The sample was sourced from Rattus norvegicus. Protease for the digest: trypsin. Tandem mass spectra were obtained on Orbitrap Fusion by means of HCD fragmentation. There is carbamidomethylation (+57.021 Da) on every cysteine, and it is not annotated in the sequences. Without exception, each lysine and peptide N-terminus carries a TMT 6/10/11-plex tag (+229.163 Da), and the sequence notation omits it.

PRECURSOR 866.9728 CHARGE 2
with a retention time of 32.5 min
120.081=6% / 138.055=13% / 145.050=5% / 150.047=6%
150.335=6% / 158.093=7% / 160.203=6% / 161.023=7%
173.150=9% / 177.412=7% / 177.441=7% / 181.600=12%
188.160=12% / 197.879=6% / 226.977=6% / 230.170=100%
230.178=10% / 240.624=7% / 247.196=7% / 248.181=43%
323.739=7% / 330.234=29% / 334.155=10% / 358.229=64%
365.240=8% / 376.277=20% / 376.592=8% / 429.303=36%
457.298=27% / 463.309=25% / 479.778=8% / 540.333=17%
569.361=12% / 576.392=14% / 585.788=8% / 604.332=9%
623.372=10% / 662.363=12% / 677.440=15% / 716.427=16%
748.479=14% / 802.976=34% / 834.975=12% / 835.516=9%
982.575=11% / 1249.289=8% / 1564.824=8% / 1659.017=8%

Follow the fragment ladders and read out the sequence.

The precursor sits at m/z 866.9728 with charge 2+, so the neutral mass is 1731.931 Da.

With water plus a proton (19.018) as the starting point, the y ladder from the C-terminus reads:
y1 376.277: +357.259 = K(+229.16)
y2 463.309: +87.032 = S
y3 576.392: +113.083 = L/I
y4 677.440: +101.048 = T
y5 748.479: +71.039 = A
y6 835.516: +87.037 = S
y7 982.575: +147.059 = F
MH+ exceeds the last y ion by 750.36, corresponding to residues left unassigned

Start at 1.007 (a proton) and follow the b series from the N-terminus:
b1 358.229: +357.222 = Q with the terminal +229.16
b2 457.298: +99.069 = V
b3 604.332: +147.034 = M(+15.99)

Joining the ladders at b 604.332 and y 982.575: 147.04 = M(+15.99)

With a calculated mass of 1731.931 Da, QVM(ox)M(ox)FSATLSK is the matched peptide. Caveat: nothing in these steps tells L from I.

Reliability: 0.99
Peak identities: whole tag = 230.170 | b(1) = 358.229 | a(2) = 429.303 | a(1) = 330.234 | b(2) = 457.298 | y(2) = 463.309 | y(1) = 376.277 | b(3)-64 = 540.333 | y(4) = 677.440 | y(3) = 576.392 | y(5) = 748.479 | prec-64^2+ = 834.975 | y(7) = 982.575 | b(3) = 604.332 | y(6) = 835.516 | immonium F = 120.081